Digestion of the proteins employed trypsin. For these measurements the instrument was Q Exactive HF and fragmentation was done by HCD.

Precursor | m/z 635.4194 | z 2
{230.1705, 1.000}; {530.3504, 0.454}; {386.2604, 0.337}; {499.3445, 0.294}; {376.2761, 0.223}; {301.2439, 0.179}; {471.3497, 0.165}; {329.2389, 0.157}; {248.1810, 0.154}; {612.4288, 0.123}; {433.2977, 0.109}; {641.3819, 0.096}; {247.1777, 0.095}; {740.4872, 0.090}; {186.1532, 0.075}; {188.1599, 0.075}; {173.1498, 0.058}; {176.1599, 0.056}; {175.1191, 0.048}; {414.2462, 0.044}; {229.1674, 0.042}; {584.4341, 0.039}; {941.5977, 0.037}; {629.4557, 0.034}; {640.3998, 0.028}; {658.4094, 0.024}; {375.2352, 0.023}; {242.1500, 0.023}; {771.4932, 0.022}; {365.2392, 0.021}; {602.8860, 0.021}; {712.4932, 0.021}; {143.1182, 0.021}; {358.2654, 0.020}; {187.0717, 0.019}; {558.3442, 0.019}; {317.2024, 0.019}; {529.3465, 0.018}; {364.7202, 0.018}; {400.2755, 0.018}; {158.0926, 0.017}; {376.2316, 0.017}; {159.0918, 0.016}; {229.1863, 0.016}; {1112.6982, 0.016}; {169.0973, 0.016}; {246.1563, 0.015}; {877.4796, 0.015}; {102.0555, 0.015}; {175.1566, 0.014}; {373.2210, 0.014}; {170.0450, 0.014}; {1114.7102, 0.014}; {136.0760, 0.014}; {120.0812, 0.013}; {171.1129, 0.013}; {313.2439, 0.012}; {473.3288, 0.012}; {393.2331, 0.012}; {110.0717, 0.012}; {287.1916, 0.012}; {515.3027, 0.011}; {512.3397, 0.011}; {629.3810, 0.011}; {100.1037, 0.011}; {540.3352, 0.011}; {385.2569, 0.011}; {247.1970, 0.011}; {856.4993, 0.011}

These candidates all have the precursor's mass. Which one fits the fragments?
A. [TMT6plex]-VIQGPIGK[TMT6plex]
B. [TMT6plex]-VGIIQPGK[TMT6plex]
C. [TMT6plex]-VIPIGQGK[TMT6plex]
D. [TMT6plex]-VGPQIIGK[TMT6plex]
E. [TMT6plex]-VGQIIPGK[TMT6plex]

[TMT6plex]-VGIIQPGK[TMT6plex], labeled B. Matches among the b and y ions: 4 for A, 11 for B, 4 for C, 5 for D and 7 for E.

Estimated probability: 99%
Assigned peaks: 143.1182 (GI-CO internal), 171.1129 (GI internal), 230.1705 (tag ion), 242.1500 (IQ internal), 301.2439 (a_1), 329.2389 (b_1), 358.2654 (a_2), 376.2761 (y_1), 386.2604 (b_2), 433.2977 (y_2), 471.3497 (a_3), 499.3445 (b_3), 512.3397 (y_3-H2O), 530.3504 (y_3), 584.4341 (a_4), 612.4288 (b_4), 640.3998 (y_4-H2O), 641.3819 (y_4-NH3), 658.4094 (y_4), 712.4932 (a_5), 740.4872 (b_5), 771.4932 (y_5), 941.5977 (y_7)